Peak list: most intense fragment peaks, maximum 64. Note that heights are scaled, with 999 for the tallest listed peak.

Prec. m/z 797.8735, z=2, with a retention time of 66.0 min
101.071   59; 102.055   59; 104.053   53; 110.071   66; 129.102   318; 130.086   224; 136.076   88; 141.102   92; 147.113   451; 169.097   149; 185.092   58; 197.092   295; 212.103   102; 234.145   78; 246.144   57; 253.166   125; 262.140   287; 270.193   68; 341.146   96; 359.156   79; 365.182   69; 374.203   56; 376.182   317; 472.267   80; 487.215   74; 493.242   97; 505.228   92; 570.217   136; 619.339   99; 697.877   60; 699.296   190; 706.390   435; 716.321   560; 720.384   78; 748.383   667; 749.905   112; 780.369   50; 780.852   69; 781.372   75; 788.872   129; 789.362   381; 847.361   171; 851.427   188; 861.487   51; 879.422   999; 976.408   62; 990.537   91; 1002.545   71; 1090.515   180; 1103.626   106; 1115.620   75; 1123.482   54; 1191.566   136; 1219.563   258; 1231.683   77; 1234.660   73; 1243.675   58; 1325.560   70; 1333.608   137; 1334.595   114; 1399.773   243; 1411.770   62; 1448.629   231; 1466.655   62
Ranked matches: {"LRCVFEMPNENDK": 0.99}
Mods: none | Calculated monoisotopic mass: 1593.7279 Da | Explained intensity: 70% | Cleavages seen: 9 of 12 | Neutral mass: 1593.732 Da
Assignments: b7 (879.42), b6 (748.38), y6 (716.32), y1 (147.11), parent-NH3 2+ (789.36), y1-H2O (129.10), y3 (376.18), y2 (262.14), b10 (1219.56), b12 (1448.63), y1-NH3 (130.09), y6-NH3 (699.30), a7 (851.43), b9 (1090.52), y7 (847.36), b11 (1333.61), internal-PNEND (570.22), a10 (1191.57), parent-H2O 2+ (788.87), b2-NH3 (253.17), internal-PN (212.10), b5 (619.34), internal-PNE (341.15), y4 (505.23), b4 (472.27), y3-NH3 (359.16), a6 (720.38), y4-H2O (487.22), y11 (1325.56), b2 (270.19), y8 (976.41), imm E (102.06), y9 (1123.48), imm M (104.05)

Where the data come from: The sample comes from Mus musculus. Sample details: strain: C57BL/10J; extract: SDS lysate, MED FASP LysC and trypsin digest. The digesting enzyme was trypsin. The fragmentation method was HCD, and the measurements were made on Q Exactive HF.